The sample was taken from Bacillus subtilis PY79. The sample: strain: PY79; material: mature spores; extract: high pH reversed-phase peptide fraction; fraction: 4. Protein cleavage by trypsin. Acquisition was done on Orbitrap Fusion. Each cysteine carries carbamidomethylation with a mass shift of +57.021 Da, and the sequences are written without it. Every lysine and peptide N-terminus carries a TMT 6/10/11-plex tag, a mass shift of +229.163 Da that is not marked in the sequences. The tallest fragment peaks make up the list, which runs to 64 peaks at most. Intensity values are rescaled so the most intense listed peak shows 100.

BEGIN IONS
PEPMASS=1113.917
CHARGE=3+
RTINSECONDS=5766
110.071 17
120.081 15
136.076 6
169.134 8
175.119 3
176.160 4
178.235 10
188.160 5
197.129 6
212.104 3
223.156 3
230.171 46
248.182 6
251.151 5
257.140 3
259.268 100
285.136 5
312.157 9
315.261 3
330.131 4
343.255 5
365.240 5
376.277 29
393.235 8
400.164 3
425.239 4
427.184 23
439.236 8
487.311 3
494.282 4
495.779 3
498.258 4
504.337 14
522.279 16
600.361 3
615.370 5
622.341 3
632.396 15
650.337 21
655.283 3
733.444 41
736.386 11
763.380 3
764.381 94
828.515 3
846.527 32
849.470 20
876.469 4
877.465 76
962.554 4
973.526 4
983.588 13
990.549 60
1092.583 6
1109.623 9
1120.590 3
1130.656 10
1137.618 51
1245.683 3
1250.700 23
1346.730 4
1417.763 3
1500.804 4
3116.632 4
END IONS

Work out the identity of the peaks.
y1 376.277, y2 504.337, y3 632.396, y4 733.444, y5 846.527, y6 983.588, y7 1130.656, y8 1245.683, y9 1346.730, y10 1417.763, b1 393.235, b2 522.279, b3 650.337, b4 764.381, b5 877.465, b6 990.549, b7 1137.618, b8 1250.700, y2-NH3 487.311, y3-NH3 615.370, y5-H2O 828.515, y11-CH4SO 1500.804, b6-NH3 973.526, b7-NH3 1120.590, a1 365.240, a2 494.282, a3 622.341, a4 736.386, a5 849.470, a6 962.554, a7 1109.623, precursor-CH4SO^3+ 1092.583, internal PV-CO 169.134, internal PV 197.129, internal HL-CO 223.156, internal HL 251.151, internal FH-CO 257.140, internal FH 285.136, internal PVD 312.157, internal VDD 330.131, internal DFH 400.164, internal LPVD 425.239, internal PVDD 427.184, imm H 110.071, imm F 120.081, imm Y 136.076, tag ion 230.171

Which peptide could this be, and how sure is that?
YEQNIIFLPVDDVM(ox)ATDFHLTQQK (firm)

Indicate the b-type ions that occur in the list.
b1, b2, b3, b4, b5, b6, b7 and b8.

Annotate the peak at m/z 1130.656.
mz=1130.656; ion=y7; description=the last 7 residues (FHLTQQK), charge 1+